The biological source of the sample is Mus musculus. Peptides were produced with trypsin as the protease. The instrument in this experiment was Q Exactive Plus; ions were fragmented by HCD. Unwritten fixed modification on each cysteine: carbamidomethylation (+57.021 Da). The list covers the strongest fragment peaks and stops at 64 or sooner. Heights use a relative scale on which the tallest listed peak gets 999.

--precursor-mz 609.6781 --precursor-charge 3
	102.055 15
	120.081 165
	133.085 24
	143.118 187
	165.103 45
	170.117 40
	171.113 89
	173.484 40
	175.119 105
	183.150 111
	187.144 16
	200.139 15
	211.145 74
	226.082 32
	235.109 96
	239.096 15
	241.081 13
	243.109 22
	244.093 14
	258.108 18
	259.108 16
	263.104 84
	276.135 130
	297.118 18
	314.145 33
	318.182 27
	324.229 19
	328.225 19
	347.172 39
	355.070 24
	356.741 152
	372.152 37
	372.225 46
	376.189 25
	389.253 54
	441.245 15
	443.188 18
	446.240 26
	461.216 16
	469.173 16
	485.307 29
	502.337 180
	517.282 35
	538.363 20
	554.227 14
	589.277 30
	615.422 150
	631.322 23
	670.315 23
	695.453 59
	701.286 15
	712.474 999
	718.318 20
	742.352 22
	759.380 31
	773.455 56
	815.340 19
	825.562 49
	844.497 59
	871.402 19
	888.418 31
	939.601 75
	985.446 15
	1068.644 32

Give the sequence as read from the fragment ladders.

Precursor: m/z 609.6781; charge: 3+; neutral mass: 1826.012 Da.

y series from the C-terminal end, starting value H2O + H+ (19.018):
y1 175.119: +156.101 = R
y? 389.253: +214.134 = possibly L/I + T
y? 502.337: +113.084 = L/I
y? 615.422: +113.085 = L/I
y? 712.474: +97.052 = P
y? 825.562: +113.088 = L/I
y? 939.601: +114.039 = N
y? 1068.644: +129.043 = E
Step from the last y ion to MH+: 758.38 = a gap, not read here

b ladder, starting at 1.007 for a proton, read from the N-terminus:
b2 171.113: +170.106 = possibly A + V, or G + L/I
b3 318.182: +147.069 = F
b4 446.240: +128.058 = Q
b5 517.282: +71.042 = A
b6 631.322: +114.040 = N
b7 759.380: +128.058 = Q
b8 888.418: +129.038 = E

These singly charged ions give only part of the sequence: [170.106 Da]FQANQENLPLL[214.134 Da]R. Read L as L or I.

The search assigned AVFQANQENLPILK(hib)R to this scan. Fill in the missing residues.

170.106: AV, 170.106 by calculation
214.134: K(hib), 214.132 by calculation
Peptide mass: 1826.005 Da (calculated).

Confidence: 0.90
Fragment annotation:
- 175.12: y1
- 389.25: y2
- 502.34: y3
- 615.42: y4
- 712.47: y5
- 356.74: y5^2+
- 825.56: y6
- 939.60: y7
- 1068.64: y8
- 171.11: b2
- 318.18: b3
- 446.24: b4
- 517.28: b5
- 631.32: b6
- 759.38: b7
- 888.42: b8
- 372.23: y2-17
- 485.31: y3-17
- 695.45: y5-17
- 742.35: b7-17
- 871.40: b8-17
- 985.45: b9-17
- 143.12: a2
- 183.15: LP-28 internal
- 211.15: LP internal
- 226.08: EN-18 internal
- 243.11: NQ internal
- 244.09: EN internal
- 258.11: QE internal
- 276.14: FQ internal
- 314.15: QAN internal
- 324.23: LPI internal
- 328.23: LK(hib) internal
- 347.17: FQA internal
- 372.15: NQE internal
- 443.19: ANQE internal
- 461.22: FQAN internal
- 538.36: PILK(hib) internal
- 102.06: E immonium
- 120.08: F immonium